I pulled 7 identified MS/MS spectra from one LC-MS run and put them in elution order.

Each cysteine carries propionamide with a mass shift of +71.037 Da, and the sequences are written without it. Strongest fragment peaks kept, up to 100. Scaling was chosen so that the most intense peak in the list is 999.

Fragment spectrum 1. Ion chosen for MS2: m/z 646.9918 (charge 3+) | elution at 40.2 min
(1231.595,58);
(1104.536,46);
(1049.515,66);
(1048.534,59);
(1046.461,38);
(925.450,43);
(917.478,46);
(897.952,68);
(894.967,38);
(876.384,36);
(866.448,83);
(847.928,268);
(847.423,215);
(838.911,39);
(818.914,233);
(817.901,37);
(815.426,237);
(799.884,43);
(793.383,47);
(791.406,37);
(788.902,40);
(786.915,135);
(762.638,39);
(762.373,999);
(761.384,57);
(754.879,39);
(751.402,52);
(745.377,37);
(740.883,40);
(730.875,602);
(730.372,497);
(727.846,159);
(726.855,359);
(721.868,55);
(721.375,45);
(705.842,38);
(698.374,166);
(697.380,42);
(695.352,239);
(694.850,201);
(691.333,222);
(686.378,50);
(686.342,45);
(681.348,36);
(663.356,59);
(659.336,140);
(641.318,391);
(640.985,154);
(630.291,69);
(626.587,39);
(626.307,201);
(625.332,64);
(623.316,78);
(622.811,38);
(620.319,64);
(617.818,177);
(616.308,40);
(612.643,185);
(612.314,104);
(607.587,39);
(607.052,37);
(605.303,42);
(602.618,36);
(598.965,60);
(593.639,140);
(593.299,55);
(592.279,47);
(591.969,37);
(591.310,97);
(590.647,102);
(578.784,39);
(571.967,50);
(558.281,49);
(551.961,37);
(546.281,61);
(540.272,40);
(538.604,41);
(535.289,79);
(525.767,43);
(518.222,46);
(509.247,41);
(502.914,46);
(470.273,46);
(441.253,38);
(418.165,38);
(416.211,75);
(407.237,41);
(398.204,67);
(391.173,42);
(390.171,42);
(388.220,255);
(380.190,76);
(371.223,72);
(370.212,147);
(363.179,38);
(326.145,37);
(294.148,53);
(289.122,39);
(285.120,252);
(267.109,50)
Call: SGTGIAAM[Oxidation]SVMRPEQIM[Oxidation]K
Estimated confidence: 98%
Intensity explained: 61% | Protein: V-type proton ATPase 16 kDa proteolipid subunit c (ATP6V0C, P27449) | Neutral mass: 1937.954 Da
Fragment ions: 762.373 is y13²⁺, 730.875 is y13-CH4SO²⁺ isotope, 730.372 is y13-CH4SO²⁺, 641.318 is precursor-NH3³⁺, 726.855 is y12²⁺, 847.928 is y15²⁺ isotope, 388.220 is a5, 285.120 is b4-H2O, 695.352 is y12-CH4SO²⁺ isotope, 815.426 is y15-CH4SO²⁺, 818.914 is y14²⁺, 691.333 is y11²⁺, 847.423 is y15²⁺, 694.850 is y12-CH4SO²⁺, 617.818 is y10²⁺, 640.985 is precursor-H2O³⁺, 659.336 is y11-CH4SO²⁺, 786.915 is y14-CH4SO²⁺, 535.289 is y4, 416.211 is b5, 897.952 is y16²⁺, 398.204 is b5-H2O, 598.965 is y16³⁺, 1048.534 is y8, 761.384 is y6, 294.148 is y2, 558.281 is b7, 917.478 is y7, 407.237 is y3, 540.272 is b7-H2O, 838.911 is y15-NH3²⁺

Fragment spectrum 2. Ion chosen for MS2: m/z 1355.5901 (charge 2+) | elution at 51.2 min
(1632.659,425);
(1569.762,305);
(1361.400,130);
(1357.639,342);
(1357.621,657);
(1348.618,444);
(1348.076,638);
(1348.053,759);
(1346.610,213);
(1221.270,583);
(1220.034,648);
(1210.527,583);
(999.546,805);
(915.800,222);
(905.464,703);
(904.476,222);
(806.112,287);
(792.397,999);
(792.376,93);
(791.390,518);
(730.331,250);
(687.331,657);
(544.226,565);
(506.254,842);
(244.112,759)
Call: GTNPCSVNNGDCSQLCLPTSETTR
Estimated confidence: 90%
Intensity explained: 29% | Protein: Prolow-density lipoprotein receptor-related protein 1 (LRP1, Q07954) | Neutral mass: 2709.166 Da
Fragment ions: 506.254 is y4, 1210.527 is y21-H2O²⁺, 544.226 is b5, 791.390 is y7, 1632.659 is b15, 730.331 is b7, 904.476 is y8, 1346.610 is precursor-H2O²⁺

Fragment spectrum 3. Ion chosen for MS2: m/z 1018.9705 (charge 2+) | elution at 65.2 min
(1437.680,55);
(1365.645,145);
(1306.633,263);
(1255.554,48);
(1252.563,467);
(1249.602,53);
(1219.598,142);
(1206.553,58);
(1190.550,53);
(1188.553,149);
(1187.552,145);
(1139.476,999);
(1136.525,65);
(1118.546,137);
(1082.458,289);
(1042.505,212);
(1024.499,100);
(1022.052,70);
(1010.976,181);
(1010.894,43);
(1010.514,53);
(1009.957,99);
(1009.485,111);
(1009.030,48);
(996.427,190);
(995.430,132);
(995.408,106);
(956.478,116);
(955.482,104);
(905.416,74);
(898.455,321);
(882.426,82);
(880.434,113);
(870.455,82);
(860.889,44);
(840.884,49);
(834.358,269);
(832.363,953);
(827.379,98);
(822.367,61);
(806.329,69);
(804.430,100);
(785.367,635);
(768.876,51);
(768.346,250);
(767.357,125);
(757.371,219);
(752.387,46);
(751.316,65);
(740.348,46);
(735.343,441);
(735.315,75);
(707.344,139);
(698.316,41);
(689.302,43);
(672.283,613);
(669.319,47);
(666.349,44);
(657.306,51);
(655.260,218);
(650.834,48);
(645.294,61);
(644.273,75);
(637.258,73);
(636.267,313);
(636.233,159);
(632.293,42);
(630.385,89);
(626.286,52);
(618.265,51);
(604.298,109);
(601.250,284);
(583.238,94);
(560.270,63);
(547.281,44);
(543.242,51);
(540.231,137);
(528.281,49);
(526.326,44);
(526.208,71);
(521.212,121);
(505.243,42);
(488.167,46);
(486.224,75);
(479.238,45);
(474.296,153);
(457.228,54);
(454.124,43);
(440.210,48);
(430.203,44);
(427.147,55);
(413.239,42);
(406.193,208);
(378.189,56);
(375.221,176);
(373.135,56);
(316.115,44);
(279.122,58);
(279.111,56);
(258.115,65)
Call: LDQEDALLGSYPVDDGCR
Estimated confidence: 99%
Intensity explained: 57% | Protein: Tubulin-folding cofactor B (TBCB, Q99426) | Neutral mass: 2035.926 Da
Fragment ions: 1139.476 is y10, 832.363 is y7, 785.367 is b7, 672.283 is b6, 1252.563 is y11, 898.455 is b8, 1082.458 is y9, 601.250 is b5, 768.346 is b7-NH3, 757.371 is a7, 655.260 is b6-NH3, 1042.505 is b10, 406.193 is y3, 636.233 is y5, 1188.553 is b11-NH3, 1365.645 is y12, 1187.552 is b11-H2O, 995.430 is y8, 767.357 is b7-H2O, 521.212 is y4, 956.478 is b9 isotope, 880.434 is b8-H2O, 955.482 is b9, 1024.499 is b10-H2O, 1009.957 is precursor-H2O²⁺, 583.238 is b5-H2O, 870.455 is a8, 735.315 is y6, 486.224 is b4, 373.135 is internal DQE, 618.265 is y11-NH3²⁺, 840.884 is y15²⁺, 316.115 is internal EDA, 413.239 is internal DALL

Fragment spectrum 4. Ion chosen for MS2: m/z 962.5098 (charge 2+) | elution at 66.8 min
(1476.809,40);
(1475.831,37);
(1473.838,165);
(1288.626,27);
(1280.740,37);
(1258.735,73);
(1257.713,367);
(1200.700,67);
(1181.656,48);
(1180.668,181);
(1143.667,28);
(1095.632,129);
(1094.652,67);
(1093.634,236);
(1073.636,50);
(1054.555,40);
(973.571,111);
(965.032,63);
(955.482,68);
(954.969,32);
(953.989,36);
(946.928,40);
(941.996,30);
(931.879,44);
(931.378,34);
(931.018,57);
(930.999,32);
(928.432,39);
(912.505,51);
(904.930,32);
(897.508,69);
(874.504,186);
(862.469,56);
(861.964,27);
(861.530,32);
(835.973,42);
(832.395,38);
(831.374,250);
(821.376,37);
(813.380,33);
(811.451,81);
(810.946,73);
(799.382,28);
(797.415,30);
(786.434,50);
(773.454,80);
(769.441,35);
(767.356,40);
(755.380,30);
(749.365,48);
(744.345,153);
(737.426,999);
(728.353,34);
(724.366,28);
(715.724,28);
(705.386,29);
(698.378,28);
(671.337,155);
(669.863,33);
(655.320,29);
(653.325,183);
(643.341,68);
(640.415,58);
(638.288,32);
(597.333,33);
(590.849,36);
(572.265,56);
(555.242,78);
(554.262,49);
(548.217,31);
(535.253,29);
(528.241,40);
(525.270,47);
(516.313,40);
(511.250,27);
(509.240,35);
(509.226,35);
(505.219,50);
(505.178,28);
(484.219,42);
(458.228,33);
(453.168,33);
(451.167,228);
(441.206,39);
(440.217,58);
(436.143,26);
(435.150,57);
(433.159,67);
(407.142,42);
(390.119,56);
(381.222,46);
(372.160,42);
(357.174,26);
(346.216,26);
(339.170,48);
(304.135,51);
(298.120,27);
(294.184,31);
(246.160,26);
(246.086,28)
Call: AMTM[Oxidation]PPVSPVGAEGPVVLR
Estimated confidence: 90%
Intensity explained: 40% | Protein: Spectrin beta chain, non-erythrocytic 2 (SPTBN2, O15020) | Neutral mass: 1923.005 Da
Fragment ions: 737.426 is y15²⁺, 831.374 is b8, 1093.634 is y11, 451.167 is b4, 1180.668 is y12, 1473.838 is y15, 744.345 is b7, 811.451 is y16²⁺ isotope, 810.946 is y16²⁺, 897.508 is y9, 433.159 is b4-H2O, 640.415 is y6, 304.135 is b3, 484.219 is b5-CH4SO, 928.432 is b9, 590.849 is y12²⁺, 953.989 is precursor-NH3²⁺, 548.217 is b5, 511.250 is internal PVGAEG

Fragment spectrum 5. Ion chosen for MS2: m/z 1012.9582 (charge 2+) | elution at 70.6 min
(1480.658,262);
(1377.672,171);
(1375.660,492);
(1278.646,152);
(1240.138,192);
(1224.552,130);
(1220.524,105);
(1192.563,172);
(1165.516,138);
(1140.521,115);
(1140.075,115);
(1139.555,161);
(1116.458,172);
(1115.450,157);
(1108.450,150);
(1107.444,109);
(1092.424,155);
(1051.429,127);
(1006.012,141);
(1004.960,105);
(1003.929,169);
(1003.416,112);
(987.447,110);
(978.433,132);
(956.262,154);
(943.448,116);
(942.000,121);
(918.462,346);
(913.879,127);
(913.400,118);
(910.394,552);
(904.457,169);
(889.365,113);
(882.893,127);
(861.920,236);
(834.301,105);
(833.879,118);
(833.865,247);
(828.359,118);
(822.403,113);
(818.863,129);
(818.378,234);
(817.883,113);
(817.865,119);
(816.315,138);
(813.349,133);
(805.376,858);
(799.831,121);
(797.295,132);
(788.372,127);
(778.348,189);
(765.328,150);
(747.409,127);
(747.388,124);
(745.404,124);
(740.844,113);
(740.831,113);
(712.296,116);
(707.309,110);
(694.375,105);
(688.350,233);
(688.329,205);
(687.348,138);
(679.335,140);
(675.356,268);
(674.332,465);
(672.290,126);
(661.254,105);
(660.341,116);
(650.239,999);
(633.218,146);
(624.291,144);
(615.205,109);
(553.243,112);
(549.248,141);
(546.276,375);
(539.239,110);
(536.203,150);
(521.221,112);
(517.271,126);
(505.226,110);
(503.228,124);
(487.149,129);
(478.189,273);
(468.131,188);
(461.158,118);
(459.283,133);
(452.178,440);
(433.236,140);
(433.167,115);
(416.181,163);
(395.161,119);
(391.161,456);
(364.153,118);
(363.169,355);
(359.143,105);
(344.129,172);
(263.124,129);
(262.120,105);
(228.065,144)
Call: FNESGDPSCVIMQNWAR
Estimated confidence: 99%
Intensity explained: 33% | Protein: Spliceosome associated factor 3, U4/U6 recycling protein (SART3, Q15020) | Neutral mass: 2023.902 Da
Fragment ions: 650.239 is b6, 805.376 is y6, 1375.660 is y11, 674.332 is y5, 391.161 is b3, 546.276 is y4, 363.169 is a3, 918.462 is y7, 478.189 is b4, 688.329 is y11²⁺, 1003.929 is precursor-H2O²⁺, 633.218 is b6-NH3, 679.335 is y11-H2O²⁺, 816.315 is b8-H2O, 461.158 is b4-NH3, 817.883 is y14²⁺, 1107.444 is b10, 262.120 is b2, 1220.524 is b11

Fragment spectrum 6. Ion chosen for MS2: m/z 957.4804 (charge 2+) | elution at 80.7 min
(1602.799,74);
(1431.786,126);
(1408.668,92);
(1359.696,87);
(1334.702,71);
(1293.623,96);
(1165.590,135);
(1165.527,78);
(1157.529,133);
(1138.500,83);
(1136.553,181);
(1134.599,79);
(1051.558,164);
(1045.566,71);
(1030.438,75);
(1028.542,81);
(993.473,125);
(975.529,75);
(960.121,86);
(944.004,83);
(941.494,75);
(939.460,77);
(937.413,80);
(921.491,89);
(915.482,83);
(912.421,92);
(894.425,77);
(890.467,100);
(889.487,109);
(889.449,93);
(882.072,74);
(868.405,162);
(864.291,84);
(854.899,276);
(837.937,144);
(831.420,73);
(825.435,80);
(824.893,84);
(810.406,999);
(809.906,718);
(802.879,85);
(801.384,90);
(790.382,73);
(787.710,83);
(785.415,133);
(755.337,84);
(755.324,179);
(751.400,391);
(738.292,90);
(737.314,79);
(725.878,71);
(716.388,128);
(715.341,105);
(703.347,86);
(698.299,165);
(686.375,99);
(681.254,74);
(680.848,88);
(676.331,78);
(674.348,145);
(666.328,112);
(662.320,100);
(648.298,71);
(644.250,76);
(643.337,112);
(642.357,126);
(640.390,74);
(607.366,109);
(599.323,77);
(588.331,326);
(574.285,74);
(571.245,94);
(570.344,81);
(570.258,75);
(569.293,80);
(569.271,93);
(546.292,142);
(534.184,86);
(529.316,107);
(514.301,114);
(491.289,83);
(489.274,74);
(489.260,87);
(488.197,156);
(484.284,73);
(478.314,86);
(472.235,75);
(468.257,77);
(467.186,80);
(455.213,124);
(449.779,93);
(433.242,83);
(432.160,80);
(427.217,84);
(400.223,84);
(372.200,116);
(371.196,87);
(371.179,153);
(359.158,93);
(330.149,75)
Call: [Gln->pyro-Glu]-QAIPLDENEGIYVQDVK
Estimated confidence: 90%
Intensity explained: 26% | Protein: Major vault protein (MVP, Q14764) | Neutral mass: 1912.946 Da
Fragment ions: 810.406 is y14²⁺ isotope, 809.906 is y14²⁺, 751.400 is y6, 588.331 is y5, 1293.623 is y11, 1408.668 is y12, 801.384 is y14-NH3²⁺, 921.491 is y8, 489.260 is y4, 472.235 is y4-NH3, 489.274 is b5-NH3, 574.285 is y10-NH3²⁺

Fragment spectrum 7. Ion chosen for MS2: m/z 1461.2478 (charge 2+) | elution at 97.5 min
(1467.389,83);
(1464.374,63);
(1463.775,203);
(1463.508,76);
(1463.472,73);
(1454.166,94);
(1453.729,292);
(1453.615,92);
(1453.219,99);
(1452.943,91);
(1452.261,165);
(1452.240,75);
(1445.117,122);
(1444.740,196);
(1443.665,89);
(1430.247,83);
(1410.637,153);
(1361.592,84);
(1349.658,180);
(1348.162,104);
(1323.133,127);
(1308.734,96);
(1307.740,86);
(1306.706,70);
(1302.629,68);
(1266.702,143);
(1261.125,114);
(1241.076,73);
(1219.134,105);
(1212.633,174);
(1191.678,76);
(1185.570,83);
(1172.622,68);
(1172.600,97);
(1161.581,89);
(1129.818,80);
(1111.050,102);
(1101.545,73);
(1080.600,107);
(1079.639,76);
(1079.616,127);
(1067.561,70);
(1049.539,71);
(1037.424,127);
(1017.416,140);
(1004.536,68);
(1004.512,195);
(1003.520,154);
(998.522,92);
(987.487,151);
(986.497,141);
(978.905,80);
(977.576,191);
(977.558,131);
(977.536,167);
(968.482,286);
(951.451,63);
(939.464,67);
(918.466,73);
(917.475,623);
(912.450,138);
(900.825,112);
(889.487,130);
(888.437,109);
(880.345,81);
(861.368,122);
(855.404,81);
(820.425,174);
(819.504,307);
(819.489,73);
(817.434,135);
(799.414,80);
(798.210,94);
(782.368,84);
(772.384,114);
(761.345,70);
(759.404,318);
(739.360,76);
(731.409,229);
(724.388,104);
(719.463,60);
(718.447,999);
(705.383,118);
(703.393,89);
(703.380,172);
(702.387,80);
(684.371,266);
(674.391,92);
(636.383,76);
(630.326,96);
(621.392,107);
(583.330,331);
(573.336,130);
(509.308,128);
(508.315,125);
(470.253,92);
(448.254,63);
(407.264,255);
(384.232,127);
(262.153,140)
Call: LLCSITGGTSPAQWEDITGTTPLTFIK
Estimated confidence: 99%
Intensity explained: 36% | Protein: Ankyrin-3 (ANK3, Q12955) | Neutral mass: 2920.481 Da
Fragment ions: 718.447 is y6, 917.475 is b9, 583.330 is b5-H2O, 759.404 is b7, 819.504 is y7, 684.371 is b6-H2O, 407.264 is y3, 731.409 is a7, 1004.512 is b10, 986.497 is b10-H2O, 977.558 is y9, 508.315 is y4, 1261.125 is y24²⁺, 621.392 is y5, 1348.162 is y25²⁺, 1172.600 is b12, 674.391 is a6, 702.387 is b6, 1191.678 is y11, 1452.240 is precursor-H2O²⁺, 1101.545 is b11, 1306.706 is y12

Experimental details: Sample: Homo sapiens. Recorded for this sample: material: cerebral cortex; clinical group: chronic traumatic encephalopathy; extract: sarkosyl-insoluble fraction. Protein digestion was performed with trypsin. Acquisition was done on timsTOF Pro.